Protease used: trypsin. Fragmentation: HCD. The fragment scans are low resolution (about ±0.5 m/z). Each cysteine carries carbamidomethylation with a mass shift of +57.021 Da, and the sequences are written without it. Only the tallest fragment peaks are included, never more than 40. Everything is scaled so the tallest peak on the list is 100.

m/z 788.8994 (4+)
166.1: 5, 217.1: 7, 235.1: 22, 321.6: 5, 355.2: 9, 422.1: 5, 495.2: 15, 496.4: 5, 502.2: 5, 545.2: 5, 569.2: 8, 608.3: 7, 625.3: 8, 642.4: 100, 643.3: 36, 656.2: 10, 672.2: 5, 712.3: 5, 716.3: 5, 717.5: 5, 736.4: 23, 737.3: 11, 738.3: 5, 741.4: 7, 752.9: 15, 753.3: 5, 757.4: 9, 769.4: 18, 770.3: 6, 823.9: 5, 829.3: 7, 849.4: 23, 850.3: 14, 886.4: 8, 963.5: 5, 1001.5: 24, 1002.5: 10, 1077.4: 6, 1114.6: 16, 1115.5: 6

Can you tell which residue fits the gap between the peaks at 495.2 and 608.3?
That is a gap of 113.1, so it matches leucine or isoleucine (L/I) (residue mass 113.1).

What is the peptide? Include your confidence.
PHFIIQIPEKDDAICFNIDEDPGTVLR
Conf.: 0.99

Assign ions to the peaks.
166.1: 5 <unknown>, 217.1: 7 <b2-H2O>, 235.1: 22 <b2>, 321.6: 5 <y6^2>, 355.2: 9 <unknown>, 422.1: 5 <unknown>, 495.2: 15 <b4>, 496.4: 5 <b4 iso1>, 502.2: 5 <unknown>, 545.2: 5 <unknown>, 569.2: 8 <unknown>, 608.3: 7 <b5>, 625.3: 8 <y6-NH3>, 642.4: 100 <y6>, 643.3: 36 <y6 iso1>, 656.2: 10 <unknown>, 672.2: 5 <unknown>, 712.3: 5 <unknown>, 716.3: 5 <unknown>, 717.5: 5 <b12^2>, 736.4: 23 <b6>, 737.3: 11 <b6 iso1>, 738.3: 5 <unknown>, 741.4: 7 <unknown>, 752.9: 15 <b13^2>, 753.3: 5 <unknown>, 757.4: 9 <y7>, 769.4: 18 <unknown>, 770.3: 6 <unknown>, 823.9: 5 <unknown>, 829.3: 7 <unknown>, 849.4: 23 <b7>, 850.3: 14 <b7 iso1>, 886.4: 8 <y8>, 963.5: 5 <b16^2>, 1001.5: 24 <y9>, 1002.5: 10 <y9 iso1>, 1077.4: 6 <unknown>, 1114.6: 16 <y10>, 1115.5: 6 <y10 iso1>

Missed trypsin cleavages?
Cleavage was missed after K10, for a total of 1.

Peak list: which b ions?
b2, b4, b5, b6, b7, b12, b13 and b16.

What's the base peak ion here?
The peak at m/z 642.4 is y6: the last 6 residues (PGTVLR), charge 1+.